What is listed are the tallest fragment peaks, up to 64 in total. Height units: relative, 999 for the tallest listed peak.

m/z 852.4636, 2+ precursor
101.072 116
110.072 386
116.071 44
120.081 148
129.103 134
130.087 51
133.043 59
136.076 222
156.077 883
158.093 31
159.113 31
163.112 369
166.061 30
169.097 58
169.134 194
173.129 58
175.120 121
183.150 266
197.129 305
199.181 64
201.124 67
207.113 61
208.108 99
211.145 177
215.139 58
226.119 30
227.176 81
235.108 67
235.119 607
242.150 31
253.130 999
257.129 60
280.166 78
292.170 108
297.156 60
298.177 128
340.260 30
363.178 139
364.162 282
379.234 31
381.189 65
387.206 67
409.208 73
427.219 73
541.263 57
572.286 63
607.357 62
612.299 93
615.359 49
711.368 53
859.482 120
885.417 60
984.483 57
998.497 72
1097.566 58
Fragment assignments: y1 (156.077), y2 (253.130), y3 (381.189), y5 (607.357), b2 (197.129), b7 (711.368), b9 (984.483), b10 (1097.566), y2-H2O (235.119), y3-H2O (363.178), y3-NH3 (364.162), b4-H2O (379.234), a2 (169.134), LS-CO internal (173.129), PL-CO internal (183.150), LL-CO internal (199.181), LS internal (201.124), PL internal (211.145), QP internal (226.119), LL internal (227.176), IQ internal (242.150), PLS-H2O internal (280.166), PLS internal (298.177), LLL internal (340.260), C(+57.02)LL internal (387.206), PLSE internal (427.219), PLSEN internal (541.263), PLSENA internal (612.299), imm Q (101.072), imm H (110.072), imm C(cam) (133.043)
Match: VPLSENAC(+57.02)LLLIQPH
Match probability: 99%
Calculated monoisotopic mass: 1702.9076 Da
Protein's organism: Equus caballus
Order taken from the database: V1-P2, L3-A7, C8-L9

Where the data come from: The sample originates from Equus caballus. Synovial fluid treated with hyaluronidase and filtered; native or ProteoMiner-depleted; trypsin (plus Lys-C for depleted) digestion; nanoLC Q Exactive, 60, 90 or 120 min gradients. Conditions of this sample: material: synovial fluid; extract: native (no depletion). Peptides were produced with trypsin as the protease. Instrument of acquisition: Q Exactive.